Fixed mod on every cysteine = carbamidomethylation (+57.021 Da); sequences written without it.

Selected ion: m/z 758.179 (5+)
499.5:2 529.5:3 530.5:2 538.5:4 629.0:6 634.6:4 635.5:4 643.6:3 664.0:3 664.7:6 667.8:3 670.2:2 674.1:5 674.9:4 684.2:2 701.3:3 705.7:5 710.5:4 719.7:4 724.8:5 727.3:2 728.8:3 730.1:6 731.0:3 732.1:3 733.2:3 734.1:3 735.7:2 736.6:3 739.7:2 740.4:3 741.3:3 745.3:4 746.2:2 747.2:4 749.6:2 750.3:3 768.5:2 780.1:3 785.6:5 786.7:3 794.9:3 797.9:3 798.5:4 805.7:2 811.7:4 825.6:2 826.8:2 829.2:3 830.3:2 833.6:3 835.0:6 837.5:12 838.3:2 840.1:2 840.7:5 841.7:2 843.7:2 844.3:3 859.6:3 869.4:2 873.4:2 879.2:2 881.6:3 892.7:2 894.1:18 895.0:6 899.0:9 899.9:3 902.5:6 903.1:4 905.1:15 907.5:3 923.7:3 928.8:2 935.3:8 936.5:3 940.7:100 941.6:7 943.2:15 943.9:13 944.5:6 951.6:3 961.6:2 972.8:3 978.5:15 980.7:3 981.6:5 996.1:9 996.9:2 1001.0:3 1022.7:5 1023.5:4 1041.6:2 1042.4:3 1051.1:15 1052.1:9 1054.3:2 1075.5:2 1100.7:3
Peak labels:
ion	m/z
y14++	837.5
y15++	894.1
y16++	943.9
y19++	1051.1
y25+++	905.1
b10	1075.5
y25-H2O+++	899.0
Ranking: {"ALHFNTYGGNPLACAVGSAVLDVIEEEKIQENAEK": "probable"}
Chemical formula: C165H260N44O56S; Intensity explained: 16%; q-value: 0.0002; Order not fixed by the main ion series: A1-N10, P11-V16, G17-A19, D22-K35

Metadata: The analysed material came from Magallana gigas. Sample details: material: gill mitochondria; extract: phosphoprotein-enriched mitochondrial proteins. The digesting enzyme was trypsin. Fragment m/z values are accurate only to about 0.5.